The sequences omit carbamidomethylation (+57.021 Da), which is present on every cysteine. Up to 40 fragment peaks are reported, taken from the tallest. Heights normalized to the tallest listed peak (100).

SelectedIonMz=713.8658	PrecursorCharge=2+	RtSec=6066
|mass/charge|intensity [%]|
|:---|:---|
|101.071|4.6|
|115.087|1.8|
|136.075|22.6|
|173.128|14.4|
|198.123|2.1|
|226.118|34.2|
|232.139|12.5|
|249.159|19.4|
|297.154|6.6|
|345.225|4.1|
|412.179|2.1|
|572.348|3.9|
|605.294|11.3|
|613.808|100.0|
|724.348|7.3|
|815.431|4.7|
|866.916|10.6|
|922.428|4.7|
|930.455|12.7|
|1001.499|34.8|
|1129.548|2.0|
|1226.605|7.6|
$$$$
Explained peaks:
232.139 y2 +GR
345.225 y3 +I
572.348 y5 +NI
815.431 y7 +QD
930.455 y8 +D
1001.499 y9 +A
1129.548 y10 +Q
1226.605 y11 +P
613.808 y11(2+)
605.294 y11-NH3(2+)
173.128 a2
198.123 int. PQ-CO
226.118 int. PQ
297.154 int. PQA
412.179 int. PQAD
101.071 imm(Q)
Possible peptides:
1. SLPQADQDNIIGR (confidence 99%)
Elemental formula: C59H99N19O22
Precursor error: -2.9 ppm
Share of listed intensity explained: 80%
Taxon: Pseudomonas putida
Measured neutral mass: 1425.717 Da

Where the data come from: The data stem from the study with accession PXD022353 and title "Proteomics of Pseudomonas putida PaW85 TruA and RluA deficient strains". The origin of the sample is Pseudomonas putida KT2440. Conditions of this sample: strain: PaW85 (KT2440 isogenic); material: whole cells; genotype: wild type; medium: M9 glucose + casamino acids; time: mid-log phase. Protease for the digest: trypsin. MS instrument: LTQ Orbitrap XL.